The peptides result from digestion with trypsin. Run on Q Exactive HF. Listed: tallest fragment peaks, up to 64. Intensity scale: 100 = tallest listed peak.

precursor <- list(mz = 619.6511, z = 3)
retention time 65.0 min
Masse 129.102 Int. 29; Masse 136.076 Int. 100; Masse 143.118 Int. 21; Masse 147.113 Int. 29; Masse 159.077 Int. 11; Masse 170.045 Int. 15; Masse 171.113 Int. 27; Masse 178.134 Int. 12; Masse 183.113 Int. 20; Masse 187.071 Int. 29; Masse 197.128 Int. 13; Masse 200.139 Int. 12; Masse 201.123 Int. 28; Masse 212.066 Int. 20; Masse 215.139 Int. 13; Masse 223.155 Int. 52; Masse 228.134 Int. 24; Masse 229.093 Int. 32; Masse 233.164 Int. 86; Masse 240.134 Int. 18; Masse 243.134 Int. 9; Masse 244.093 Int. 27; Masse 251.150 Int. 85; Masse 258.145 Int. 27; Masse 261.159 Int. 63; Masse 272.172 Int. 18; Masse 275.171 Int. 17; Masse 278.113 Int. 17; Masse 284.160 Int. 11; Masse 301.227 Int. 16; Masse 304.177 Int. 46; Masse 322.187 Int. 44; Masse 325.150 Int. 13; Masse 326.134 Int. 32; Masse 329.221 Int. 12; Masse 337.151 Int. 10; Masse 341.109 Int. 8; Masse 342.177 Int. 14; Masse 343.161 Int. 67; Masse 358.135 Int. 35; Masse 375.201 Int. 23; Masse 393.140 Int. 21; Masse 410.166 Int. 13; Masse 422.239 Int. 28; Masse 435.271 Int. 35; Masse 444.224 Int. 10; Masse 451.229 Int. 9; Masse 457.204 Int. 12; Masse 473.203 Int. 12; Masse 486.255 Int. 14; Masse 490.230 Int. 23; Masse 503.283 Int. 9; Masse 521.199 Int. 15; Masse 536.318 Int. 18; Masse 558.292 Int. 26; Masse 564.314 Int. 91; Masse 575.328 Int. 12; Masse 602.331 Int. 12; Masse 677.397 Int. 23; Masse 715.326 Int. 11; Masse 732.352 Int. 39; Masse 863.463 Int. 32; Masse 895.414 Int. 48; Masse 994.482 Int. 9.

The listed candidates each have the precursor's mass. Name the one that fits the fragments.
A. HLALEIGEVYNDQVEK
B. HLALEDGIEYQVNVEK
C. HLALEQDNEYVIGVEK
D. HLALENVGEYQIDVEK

Candidate A: HLALEIGEVYNDQVEK. Tally of matched b and y ions: 11 for A, 5 for B, 5 for C and 5 for D.

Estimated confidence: 99%
Annotation: 129.102 [y1-H2O]; 136.076 [immonium Y]; 143.118 [internal-IG-CO]; 147.113 [y1]; 159.077 [internal-GE-CO]; 171.113 [internal-IG]; 187.071 [internal-GE]; 200.139 [internal-QV-CO]; 215.139 [internal-LE-CO]; 223.155 [a2]; 228.134 [internal-QV]; 243.134 [internal-LE]; 244.093 [internal-DQ]; 251.150 [b2]; 258.145 [y2-H2O]; 278.113 [internal-YN]; 304.177 [b3-H2O]; 322.187 [b3]; 343.161 [internal-DQV]; 358.135 [internal-NDQ]; 393.140 [internal-YND]; 435.271 [b4]; 457.204 [internal-NDQV]; 486.255 [y4-NH3]; 503.283 [y4]; 521.199 [internal-YNDQ]; 536.318 [a5]; 564.314 [b5]; 677.397 [b6]; 715.326 [y6-NH3]; 732.352 [y6]; 863.463 [b8]; 895.414 [y7]; 994.482 [y8]